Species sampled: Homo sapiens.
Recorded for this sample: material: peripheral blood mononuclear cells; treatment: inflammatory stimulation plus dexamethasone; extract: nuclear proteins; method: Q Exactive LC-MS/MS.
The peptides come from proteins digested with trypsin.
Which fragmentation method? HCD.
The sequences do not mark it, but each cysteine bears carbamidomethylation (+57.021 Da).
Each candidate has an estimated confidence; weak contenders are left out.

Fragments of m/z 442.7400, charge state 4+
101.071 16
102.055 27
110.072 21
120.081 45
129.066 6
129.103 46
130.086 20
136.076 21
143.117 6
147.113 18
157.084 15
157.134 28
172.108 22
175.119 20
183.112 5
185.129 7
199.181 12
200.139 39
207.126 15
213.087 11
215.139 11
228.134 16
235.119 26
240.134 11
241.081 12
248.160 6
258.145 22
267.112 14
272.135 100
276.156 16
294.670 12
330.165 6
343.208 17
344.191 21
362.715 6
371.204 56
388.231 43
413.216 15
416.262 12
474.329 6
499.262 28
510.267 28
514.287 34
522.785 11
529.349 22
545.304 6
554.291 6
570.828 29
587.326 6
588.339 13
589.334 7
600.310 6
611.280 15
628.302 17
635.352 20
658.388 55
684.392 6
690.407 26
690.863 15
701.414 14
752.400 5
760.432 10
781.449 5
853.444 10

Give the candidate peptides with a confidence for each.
{"RDVQEIFRLTPHEK": "90%"}

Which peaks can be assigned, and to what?
Imm-Q 101.071, Imm-E 102.055, Imm-H 110.072, Imm-F 120.081, y1-H2O 129.103, y1-NH3 130.086, y1 147.113, internal-VQ-CO 200.139, internal-LT 215.139, internal-VQ 228.134, internal-PH 235.119, y2-H2O 258.145, b2 272.135, y2 276.156, a3 343.208, b3 371.204, y3 413.216, b4 499.262, y4 510.267, y8++ 514.287, b8++ 522.785, y9++ 570.828, a5 600.310, b5-NH3 611.280, b5 628.302, y10++ 635.352, y11-NH3++ 690.863

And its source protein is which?
ATP-dependent RNA helicase DDX39A (DDX39A, O00148), residues 208 to 221.

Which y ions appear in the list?
y1, y2, y3, y4, y8, y9 and y10.

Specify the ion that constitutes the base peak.
The m/z 272.135 peak is b2, meaning the first 2 residues (RD), charge 1+.